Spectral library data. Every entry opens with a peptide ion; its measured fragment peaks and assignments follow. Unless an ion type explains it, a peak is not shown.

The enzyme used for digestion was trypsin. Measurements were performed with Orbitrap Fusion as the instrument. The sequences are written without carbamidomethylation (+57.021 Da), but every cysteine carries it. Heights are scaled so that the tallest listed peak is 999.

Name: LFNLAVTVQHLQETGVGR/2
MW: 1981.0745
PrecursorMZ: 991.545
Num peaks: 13
120.08 398 Imm-F
175.12 208 y1
233.16 220 a2
261.16 342 b2
262.12 265 int FN
375.20 999 b3
489.28 817 y5
746.38 300 y7
859.46 361 y8
996.52 961 y9
1124.58 344 y10
1324.69 953 y12
1423.77 313 y13
Chance of being right: 99%

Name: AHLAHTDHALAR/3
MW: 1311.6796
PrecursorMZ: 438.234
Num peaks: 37
157.13 26 int LA-CO
158.09 61 y1-NH3
175.12 304 y1
181.11 407 a2
185.13 27 int LA
209.10 999 b2
223.16 116 int HL-CO
229.13 36 y2-NH3
239.11 67 int HT
246.16 62 y2
251.15 86 int HL
253.09 33 int DH
284.17 124 y5^2
294.19 18 a3
304.18 121 b3-H2O
310.15 27 int AHT
322.19 262 b3
324.13 59 int DHA
336.13 31 int HTD-H2O
341.68 21 y6^2
354.14 92 int HTD
359.24 170 y3
393.22 24 b4
425.18 77 int AHTD
430.28 345 y4
451.73 169 y8-H2O^2
460.74 145 y8^2
487.25 105 y9-H2O^2
496.26 33 y9^2
550.31 25 y5-NH3
567.33 482 y5
682.36 195 y6
746.36 33 b7
765.40 108 y7-H2O
783.41 426 y7
920.47 72 y8
991.50 25 y9
Chance of being right: 99%

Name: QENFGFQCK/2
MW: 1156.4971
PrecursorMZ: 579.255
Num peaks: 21
120.08 723 Imm-F
129.10 756 y1-H2O
130.09 273 y1-NH3
147.11 367 y1
230.11 85 a2
241.08 320 b2-NH3
258.11 75 b2
289.13 97 y2-H2O
307.14 999 y2
354.14 301 b3-H2O
355.12 480 b3-NH3
417.19 295 y3-H2O
418.18 383 y3-NH3
558.23 312 b5-H2O
582.27 304 y4
622.27 76 y5-NH3
639.29 596 y5
705.30 147 b6-H2O
786.36 103 y6
833.36 81 b7-H2O
900.40 110 y7
Chance of being right: 99%